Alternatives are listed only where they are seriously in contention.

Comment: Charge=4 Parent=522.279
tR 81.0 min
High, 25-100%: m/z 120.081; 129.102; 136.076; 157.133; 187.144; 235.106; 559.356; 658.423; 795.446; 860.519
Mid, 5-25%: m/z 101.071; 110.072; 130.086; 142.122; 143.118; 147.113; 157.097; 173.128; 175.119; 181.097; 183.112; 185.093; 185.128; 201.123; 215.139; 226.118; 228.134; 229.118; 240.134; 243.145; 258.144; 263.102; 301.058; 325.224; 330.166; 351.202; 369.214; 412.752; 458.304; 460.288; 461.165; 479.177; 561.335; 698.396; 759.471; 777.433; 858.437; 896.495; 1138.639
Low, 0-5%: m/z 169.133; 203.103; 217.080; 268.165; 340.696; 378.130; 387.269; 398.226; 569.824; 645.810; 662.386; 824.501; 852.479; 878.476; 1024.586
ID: GVTIDFDTVNKTPHTATLR, probability 0.99
PTMs: none
Protein match: Glycine--tRNA ligase (GARS1, P41250)
Species: Homo sapiens
Neutral mass: 2085.087 Da
Ion assignments:
175.119 y1
460.288 y4
561.335 y5
698.396 y6
795.446 y7
398.226 y7 2+
896.495 y8
1024.586 y9
1138.639 y10
569.824 y10 2+
858.437 y15 2+
157.097 b2
258.144 b3
340.696 y6-H2O 2+
777.433 y7-H2O
878.476 y8-H2O
240.134 b3-H2O
129.102 a2
330.166 internal TID
378.130 internal DFD
479.177 internal DFDT
110.072 immonium H
120.081 immonium F

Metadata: Organism: Homo sapiens. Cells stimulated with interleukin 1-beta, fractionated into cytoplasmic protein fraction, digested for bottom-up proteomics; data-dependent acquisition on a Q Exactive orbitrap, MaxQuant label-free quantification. Sample details: material: primary fibroblasts; treatment: interleukin 1-beta; extract: cytoplasmic fraction; method: Q Exactive, data-dependent, label-free. Ions fragmented via HCD.